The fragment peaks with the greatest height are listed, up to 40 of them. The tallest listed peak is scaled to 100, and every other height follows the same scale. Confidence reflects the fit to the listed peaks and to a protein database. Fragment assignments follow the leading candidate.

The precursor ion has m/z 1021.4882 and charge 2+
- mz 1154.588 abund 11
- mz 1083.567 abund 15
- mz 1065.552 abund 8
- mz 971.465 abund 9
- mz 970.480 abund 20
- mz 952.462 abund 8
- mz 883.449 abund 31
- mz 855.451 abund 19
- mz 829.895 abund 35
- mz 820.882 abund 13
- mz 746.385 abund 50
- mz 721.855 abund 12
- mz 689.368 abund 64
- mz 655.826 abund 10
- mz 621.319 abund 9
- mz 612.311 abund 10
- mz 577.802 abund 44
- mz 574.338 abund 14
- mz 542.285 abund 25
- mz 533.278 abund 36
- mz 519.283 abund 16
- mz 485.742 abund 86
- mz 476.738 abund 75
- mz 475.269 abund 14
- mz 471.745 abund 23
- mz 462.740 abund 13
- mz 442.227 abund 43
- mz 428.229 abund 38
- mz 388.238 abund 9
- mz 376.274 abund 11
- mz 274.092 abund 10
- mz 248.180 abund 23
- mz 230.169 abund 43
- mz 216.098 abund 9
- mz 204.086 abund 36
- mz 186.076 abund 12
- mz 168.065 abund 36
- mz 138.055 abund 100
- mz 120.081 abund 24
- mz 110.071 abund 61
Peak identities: b(2) (388.238) | b(3) (475.269) | b(4) (574.338) | b(5) (689.368) | b(6) (746.385) | b(7) (883.449) | b(8) (970.480) | b(9) (1083.567) | b(9)²⁺ (542.285) | b(10) (1154.588) | b(10)²⁺ (577.802) | b(11)²⁺ (621.319) | b(13)²⁺ (721.855) | b(15)²⁺ (829.895) | b(8)-H2O (952.462) | b(9)-H2O (1065.552) | b(9)-H2O²⁺ (533.278) | b(11)-H2O²⁺ (612.311) | b(12)-H2O²⁺ (655.826) | b(15)-H2O²⁺ (820.882) | a(7) (855.451) | int(NT) (216.098) | imm H (110.071) | imm F (120.081) | whole tag (230.169)
Likeliest peptide: [+229.1629]-GTSVDGHSLASSNTDFAF, probability 99%
Mods: a TMT 6/10/11-plex tag on the N-terminus
Monoisotopic mass: 2040.9592 Da
Matched intensity: 53%
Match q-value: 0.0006
Peptide ends: one end was not made by the enzyme

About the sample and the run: The material is from Bos taurus. The sample: strain: Holstein; material: blood plasma. Proteins were subjected to digestion with trypsin. Measured on Q Exactive Plus.